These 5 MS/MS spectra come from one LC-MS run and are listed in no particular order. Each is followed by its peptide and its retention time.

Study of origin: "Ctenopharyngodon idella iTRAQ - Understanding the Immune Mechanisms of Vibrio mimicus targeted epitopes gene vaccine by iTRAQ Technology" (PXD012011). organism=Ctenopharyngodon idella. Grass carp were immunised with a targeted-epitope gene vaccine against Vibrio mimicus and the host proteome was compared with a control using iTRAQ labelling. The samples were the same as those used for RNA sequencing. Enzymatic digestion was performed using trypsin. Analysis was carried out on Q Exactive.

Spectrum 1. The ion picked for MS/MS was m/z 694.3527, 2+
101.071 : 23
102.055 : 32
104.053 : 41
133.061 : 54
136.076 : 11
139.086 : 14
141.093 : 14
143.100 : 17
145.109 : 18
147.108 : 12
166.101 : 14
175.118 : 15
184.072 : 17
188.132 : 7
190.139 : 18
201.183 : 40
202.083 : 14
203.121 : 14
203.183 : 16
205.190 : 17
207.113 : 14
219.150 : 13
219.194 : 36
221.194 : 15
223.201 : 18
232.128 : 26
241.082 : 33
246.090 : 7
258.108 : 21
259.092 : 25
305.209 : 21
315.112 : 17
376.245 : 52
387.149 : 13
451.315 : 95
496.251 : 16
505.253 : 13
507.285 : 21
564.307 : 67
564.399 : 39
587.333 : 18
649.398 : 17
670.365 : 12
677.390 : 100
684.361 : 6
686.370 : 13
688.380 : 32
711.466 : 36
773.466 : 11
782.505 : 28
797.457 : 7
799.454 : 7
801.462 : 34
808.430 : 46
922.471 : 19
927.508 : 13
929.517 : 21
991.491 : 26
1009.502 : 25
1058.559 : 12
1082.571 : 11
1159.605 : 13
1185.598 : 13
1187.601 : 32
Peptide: (itraq8)-AMGIMNSFVN
Estimated confidence: 99%
Alternatives: none close
Matched peaks: y_1 (133.061); y_2 (232.128); b_1 (376.245); b_2 (507.285); b_3 (564.307); b_4 (677.390); b_5 (808.430); b_6 (922.471); b_7 (1009.502); b_7-18 (991.491); a_4 (649.398); imm M (104.053); intact tag (305.209)
tR = 55.7 min

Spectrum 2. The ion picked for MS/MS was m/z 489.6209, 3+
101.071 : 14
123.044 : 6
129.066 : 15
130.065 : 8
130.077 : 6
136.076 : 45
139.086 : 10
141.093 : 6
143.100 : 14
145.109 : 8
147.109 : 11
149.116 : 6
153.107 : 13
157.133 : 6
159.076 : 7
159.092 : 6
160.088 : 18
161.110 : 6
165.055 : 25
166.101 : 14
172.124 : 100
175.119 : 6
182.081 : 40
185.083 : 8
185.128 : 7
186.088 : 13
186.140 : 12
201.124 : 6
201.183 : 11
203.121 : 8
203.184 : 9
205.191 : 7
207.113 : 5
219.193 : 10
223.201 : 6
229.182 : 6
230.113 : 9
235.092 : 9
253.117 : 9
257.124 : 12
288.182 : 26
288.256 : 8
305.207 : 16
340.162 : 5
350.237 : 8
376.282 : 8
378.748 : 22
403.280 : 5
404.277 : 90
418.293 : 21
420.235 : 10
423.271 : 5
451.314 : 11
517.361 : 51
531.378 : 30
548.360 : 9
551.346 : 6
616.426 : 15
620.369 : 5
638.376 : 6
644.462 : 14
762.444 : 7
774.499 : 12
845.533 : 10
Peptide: (itraq8)-VLVTGAAGQIAY
Estimated confidence: 99%
Alternatives: none close
Matched peaks: y_1 (182.081); y_2 (253.117); b_1 (404.277); b_2 (517.361); b_3 (616.426); b_5 (774.499); b_6 (845.533); a_1 (376.282); internal TGA (230.113); internal AGQ (257.124); imm Q (101.071); imm Y (136.076)
tR = 45.9 min

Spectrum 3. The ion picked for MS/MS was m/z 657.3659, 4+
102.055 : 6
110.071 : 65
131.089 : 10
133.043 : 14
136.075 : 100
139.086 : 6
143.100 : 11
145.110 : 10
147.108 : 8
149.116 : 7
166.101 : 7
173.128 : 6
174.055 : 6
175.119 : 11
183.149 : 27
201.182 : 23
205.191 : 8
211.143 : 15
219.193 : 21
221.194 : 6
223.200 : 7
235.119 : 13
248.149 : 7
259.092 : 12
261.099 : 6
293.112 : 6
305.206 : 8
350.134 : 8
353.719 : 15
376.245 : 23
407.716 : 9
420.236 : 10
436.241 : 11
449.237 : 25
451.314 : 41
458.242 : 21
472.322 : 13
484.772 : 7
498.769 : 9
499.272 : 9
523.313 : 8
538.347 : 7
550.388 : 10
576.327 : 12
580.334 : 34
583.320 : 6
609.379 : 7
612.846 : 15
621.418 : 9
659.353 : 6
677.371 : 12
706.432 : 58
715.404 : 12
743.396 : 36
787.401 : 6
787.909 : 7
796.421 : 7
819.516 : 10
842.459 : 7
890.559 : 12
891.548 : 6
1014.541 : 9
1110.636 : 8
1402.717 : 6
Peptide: (itraq8)-DGVTHTVPIYEGYALPHAILR
Estimated confidence: 90%
Alternatives: none close
Matched peaks: y_1 (175.119); y_4 (472.322); y_5 (609.379); y_6 (706.432); y_6^2 (353.719); y_7 (819.516); y_8 (890.559); y_10 (1110.636); b_1 (420.236); b_3 (576.327); b_4 (677.371); b_5^2 (407.716); b_6^2 (458.242); b_7 (1014.541); b_9^2 (612.846); b_12^2 (787.401); b_5-18 (796.421); b_6-18^2 (449.237); b_7-18^2 (498.769); internal PI-28 (183.149); internal PI (211.143); internal PH (235.119); internal YE (293.112); internal YEG (350.134); imm E (102.055); imm H (110.071); imm Y (136.075); b_7-18^2 isotope (499.272); b_12^2 isotope (787.909)
tR = 48.0 min

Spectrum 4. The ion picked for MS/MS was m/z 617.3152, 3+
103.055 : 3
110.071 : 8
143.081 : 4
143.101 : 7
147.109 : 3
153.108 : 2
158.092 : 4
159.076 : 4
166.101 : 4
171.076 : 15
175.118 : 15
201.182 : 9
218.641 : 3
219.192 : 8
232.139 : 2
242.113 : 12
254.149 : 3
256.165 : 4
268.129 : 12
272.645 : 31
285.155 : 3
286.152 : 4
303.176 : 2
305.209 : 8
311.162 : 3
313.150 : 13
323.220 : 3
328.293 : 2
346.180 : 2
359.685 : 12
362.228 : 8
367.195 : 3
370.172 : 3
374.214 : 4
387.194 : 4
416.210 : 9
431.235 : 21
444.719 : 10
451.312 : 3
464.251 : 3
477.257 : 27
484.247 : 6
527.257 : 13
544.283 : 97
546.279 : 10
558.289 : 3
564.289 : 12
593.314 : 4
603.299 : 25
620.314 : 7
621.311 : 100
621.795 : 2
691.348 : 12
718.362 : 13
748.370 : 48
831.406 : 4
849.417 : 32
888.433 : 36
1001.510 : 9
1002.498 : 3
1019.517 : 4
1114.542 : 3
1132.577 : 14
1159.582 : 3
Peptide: (itraq8)-GDSGPP(ox)GLTGFP(ox)GAAGR
Estimated confidence: 90%
Alternatives: none close
Matched peaks: y_1 (175.118); y_2 (232.139); y_3 (303.176); y_4 (374.214); y_5 (431.235); y_6 (544.283); y_6^2 (272.645); y_7 (691.348); y_7^2 (346.180); y_8 (748.370); y_9 (849.417); y_11 (1019.517); y_12 (1132.577); b_1 (362.228); b_2 (477.257); b_3 (564.289); b_4 (621.311); b_5 (718.362); b_6 (831.406); b_7 (888.433); b_8 (1001.510); b_10 (1159.582); y_1-17 (158.092); y_3-17 (286.152); y_6-17 (527.257); y_9-18^2 (416.210); y_11-17 (1002.498); y_12-18 (1114.542); b_3-18 (546.279); b_4-18 (603.299); a_4 (593.314); internal AA (143.081); internal TG (159.076); internal P(ox)G (171.076); internal SGP (242.113); internal GPP(ox) (268.129); internal P(ox)GAA (313.150); internal P(ox)GAAG (370.172); intact tag (305.209)
tR = 20.0 min

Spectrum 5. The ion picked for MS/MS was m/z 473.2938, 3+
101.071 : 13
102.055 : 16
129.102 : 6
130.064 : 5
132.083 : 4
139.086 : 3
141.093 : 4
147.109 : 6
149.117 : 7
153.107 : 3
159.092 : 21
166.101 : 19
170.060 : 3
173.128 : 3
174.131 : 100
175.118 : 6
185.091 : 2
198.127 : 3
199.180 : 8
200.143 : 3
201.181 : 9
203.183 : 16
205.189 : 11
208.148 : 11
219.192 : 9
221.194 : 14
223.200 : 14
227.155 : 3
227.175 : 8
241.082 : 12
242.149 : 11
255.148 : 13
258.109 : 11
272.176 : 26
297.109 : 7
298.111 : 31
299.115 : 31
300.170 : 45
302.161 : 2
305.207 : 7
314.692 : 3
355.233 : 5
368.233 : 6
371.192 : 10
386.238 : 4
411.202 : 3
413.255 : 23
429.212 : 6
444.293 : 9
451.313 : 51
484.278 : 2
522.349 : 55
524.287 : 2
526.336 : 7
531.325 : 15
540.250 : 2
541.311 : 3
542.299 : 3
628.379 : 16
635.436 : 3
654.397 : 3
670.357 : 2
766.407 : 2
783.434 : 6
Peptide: WLILQELAK(itraq8)
Estimated confidence: 99%
Alternatives: none close
Matched peaks: y_1 (451.313); y_2 (522.349); y_3 (635.436); b_2 (300.170); b_3 (413.255); b_4 (526.336); b_5 (654.397); b_6 (783.434); b_6-17 (766.407); a_2 (272.176); internal ILQ (355.233); internal LQE (371.192); imm Q (101.071); imm E (102.055); imm W (159.092)
tR = 56.2 min